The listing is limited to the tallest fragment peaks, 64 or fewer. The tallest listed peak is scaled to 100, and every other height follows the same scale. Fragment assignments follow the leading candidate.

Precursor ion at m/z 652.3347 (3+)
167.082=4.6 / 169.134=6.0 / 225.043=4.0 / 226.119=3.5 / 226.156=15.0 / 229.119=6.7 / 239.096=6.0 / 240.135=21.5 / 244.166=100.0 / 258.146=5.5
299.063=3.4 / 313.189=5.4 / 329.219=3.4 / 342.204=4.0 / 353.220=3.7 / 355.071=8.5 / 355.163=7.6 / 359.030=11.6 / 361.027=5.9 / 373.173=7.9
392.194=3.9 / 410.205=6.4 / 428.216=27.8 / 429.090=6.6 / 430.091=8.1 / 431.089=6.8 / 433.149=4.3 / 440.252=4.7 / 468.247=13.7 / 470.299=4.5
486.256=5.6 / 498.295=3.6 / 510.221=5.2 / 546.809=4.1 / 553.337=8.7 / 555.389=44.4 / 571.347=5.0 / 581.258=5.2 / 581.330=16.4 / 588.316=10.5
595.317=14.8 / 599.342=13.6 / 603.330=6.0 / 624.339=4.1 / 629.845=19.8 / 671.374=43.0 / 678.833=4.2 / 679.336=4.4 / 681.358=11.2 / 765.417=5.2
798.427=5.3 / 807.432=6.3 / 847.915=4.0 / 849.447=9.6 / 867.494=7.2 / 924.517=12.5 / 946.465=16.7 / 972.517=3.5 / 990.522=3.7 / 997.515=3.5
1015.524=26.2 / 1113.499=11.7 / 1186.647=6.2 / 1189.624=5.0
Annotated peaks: 226.12 [int PAG] | 226.16 [y2-H2O] | 229.12 [int DL] | 240.14 [b2-H2O] | 244.17 [y2] | 258.15 [b2] | 313.19 [int PSK] | 342.20 [int DLL] | 355.16 [b3-H2O] | 373.17 [b3] | 428.22 [int PSKD] | 433.15 [int PS[Phospho]PA] | 468.25 [b4-H2O] | 470.30 [int KDLL] | 486.26 [b4] | 546.81 [y11++] | 571.35 [a5] | 581.33 [b5-H2O] | 599.34 [b5] | 624.34 [int PVPSKD] | 629.85 [y13-H3PO4++] | 671.37 [y6] | 678.83 [y13++] | 679.34 [y13++ M+1] | 765.42 [b7-H3PO4] | 807.43 [b16-H3PO4++] | 847.92 [b16-NH3++] | 867.49 [y8] | 924.52 [y9] | 990.52 [b10-H3PO4] | 1186.65 [b12-H3PO4]
Interpretation: EKDLLPS[Phospho]PAGPVPSKDPK, probability 99%
Modifications: phosphorylation on S7
Theoretical neutral mass: 1953.9813 Da
Mass error: +0.5 ppm
Intensity explained: 58%
Observed mass: 1953.982 Da
Order not fixed by the main ion series: E1-K2, P6-S7, P8-A9, P11-V12, P13-D16, P17-K18

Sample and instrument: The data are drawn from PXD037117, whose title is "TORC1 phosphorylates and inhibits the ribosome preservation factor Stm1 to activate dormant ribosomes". The study covers Saccharomyces cerevisiae and Homo sapiens. Experimental condition: extract: phosphopeptides (Fe(III)-IMAC enrichment). Data acquired on Orbitrap Fusion Lumos.